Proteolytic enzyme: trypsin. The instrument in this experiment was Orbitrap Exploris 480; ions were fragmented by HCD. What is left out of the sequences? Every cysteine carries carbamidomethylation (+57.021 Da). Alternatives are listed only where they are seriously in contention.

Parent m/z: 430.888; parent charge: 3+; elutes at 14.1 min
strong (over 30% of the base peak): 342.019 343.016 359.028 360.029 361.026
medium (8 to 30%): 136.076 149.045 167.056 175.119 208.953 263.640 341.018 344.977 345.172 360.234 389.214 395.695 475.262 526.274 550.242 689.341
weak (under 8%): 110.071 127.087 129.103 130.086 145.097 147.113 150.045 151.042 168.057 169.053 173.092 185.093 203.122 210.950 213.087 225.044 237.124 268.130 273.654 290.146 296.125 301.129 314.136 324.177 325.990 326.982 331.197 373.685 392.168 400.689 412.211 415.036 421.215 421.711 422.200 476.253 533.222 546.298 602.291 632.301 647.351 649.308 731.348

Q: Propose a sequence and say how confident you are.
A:
1. TEKAATYHVDR | 99%

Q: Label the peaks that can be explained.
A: imm H = 110.07 | imm Y = 136.08 | y_1 = 175.12 | b_2-H2O = 213.09 | y_4^2 = 263.64 | y_2 = 290.15 | a_3 = 331.20 | y_5^2 = 345.17 | y_3 = 389.21 | y_6^2 = 395.70 | y_4 = 526.27 | y_5 = 689.34

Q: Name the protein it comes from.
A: Serpin B4 (SERPINB4, P48594), residues 67 to 77.

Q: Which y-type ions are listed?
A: y1, y2, y3, y4, y5 and y6.

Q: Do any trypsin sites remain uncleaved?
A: Yes, 1: after K3.

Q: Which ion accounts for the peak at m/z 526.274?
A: The peak at m/z 526.274 is y_4: the last 4 residues (HVDR), charge 1+.